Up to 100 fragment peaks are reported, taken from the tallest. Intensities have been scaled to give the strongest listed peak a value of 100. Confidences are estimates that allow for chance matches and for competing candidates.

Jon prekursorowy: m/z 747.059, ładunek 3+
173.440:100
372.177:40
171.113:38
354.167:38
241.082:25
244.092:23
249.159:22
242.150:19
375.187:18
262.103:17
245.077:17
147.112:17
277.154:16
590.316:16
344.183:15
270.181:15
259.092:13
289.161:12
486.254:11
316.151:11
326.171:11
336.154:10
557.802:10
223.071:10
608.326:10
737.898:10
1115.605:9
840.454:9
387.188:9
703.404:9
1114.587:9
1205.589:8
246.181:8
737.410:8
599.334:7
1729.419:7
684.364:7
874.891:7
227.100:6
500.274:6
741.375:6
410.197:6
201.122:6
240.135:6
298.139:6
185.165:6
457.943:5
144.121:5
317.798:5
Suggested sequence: [+42.0106]-KTDVISGEAGGITQHIGASEVK
Posterior probability: 40%
Peak identities:
* 147.112 = y1
* 246.181 = y2
* 590.316 = y6
* 703.404 = y7
* 840.454 = y8
* 684.364 = y14^2+
* 171.113 = b1
* 387.188 = b3
* 486.254 = b4
* 599.334 = b5
* 741.375 = prec-NH3^3+

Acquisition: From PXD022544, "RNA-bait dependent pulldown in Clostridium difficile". Species of origin: Clostridioides difficile 630. Conditions of this sample: strain: 630; material: cell lysate; extract: RNA-bait pull-down eluate (streptavidin beads). The peptides come from proteins digested with trypsin. Instrument: Orbitrap Fusion (fragmentation by HCD).